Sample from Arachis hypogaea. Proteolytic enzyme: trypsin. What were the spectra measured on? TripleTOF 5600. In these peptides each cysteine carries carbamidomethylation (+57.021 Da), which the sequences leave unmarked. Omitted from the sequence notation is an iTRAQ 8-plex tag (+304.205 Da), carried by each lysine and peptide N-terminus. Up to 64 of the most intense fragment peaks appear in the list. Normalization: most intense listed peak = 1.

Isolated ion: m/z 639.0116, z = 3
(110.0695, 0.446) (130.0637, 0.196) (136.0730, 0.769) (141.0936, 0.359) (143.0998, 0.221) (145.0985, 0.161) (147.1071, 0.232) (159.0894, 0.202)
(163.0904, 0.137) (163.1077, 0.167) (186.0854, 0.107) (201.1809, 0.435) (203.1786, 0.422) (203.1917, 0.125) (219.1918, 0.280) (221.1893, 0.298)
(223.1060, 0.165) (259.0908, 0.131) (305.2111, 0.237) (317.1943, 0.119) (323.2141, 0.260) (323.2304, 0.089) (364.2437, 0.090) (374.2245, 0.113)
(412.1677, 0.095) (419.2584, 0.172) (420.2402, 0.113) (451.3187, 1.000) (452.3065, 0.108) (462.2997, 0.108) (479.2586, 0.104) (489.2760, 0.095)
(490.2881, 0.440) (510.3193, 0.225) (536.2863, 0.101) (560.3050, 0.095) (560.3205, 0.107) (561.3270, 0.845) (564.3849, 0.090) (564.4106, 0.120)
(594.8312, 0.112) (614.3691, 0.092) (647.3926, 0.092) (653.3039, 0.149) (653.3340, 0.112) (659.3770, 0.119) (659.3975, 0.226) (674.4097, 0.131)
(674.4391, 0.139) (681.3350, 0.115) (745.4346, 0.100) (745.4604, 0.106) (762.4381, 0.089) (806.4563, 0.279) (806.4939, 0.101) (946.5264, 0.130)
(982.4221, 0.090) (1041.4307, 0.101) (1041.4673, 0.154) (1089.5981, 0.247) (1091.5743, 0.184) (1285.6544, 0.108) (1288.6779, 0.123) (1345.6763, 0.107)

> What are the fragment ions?
| m/z | ion |
|---|---|
| 489.28 | y4 |
| 560.32 | y5 +A |
| 659.38 | y6 +V |
| 806.46 | y7 +F |
| 419.26 | b1 +N |
| 490.29 | b2 +A |
| 561.33 | b3 +A |
| 674.41 | b4 +I |
| 745.46 | b5 +A |
| 946.53 | b7 +NS |
| 1091.57 | b8-H2O |
| 462.30 | a2 |
| 136.07 | immonium Y |
| 305.21 | whole tag |

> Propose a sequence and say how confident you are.
NAAIANSYFVASINR
Est. probability: 0.99

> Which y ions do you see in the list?
y4, y5, y6 and y7.

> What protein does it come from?
Beta-ureidopropionase (Ahy_A03g011825, A0A445DRU5), residues 296 to 310.

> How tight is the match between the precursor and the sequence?
Error -7.1 ppm vs. calculated m/z 639.0161.

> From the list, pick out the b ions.
b1, b2, b3, b4, b5 and b7.